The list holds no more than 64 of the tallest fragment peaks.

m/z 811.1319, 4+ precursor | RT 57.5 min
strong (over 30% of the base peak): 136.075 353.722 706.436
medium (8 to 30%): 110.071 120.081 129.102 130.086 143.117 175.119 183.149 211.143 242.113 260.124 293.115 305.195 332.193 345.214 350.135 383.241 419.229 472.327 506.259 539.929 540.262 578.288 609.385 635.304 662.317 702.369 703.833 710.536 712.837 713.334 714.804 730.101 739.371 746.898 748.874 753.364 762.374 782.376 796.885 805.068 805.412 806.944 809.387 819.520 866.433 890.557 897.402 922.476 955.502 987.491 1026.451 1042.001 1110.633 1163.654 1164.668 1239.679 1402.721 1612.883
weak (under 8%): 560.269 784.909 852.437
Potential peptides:
1. M[Oxidation]RLEK[Carboxymethyl]EIETYHNLLEGGQEDFESSGAGK, 30%
Peak labels:
ion	m/z
immonium Y	136.075
b12+++	540.262
immonium F	120.081
y6	506.259
y1-H2O	129.102
b13++	866.433
immonium H	110.071
y8	782.376
y7	635.304
y9	897.402
b15++	987.491
b18+++	739.371
y4	332.193
y1-NH3	130.086
y10	1026.451
y5	419.229

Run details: Source organism: Mus musculus. Conditions of this sample: material: keratinocytes; genotype: Cre-inducible TurboID-MAP3K1 transgenic. Peptides were produced with trypsin as the protease. Fragmentation: HCD; instrument: Orbitrap Eclipse.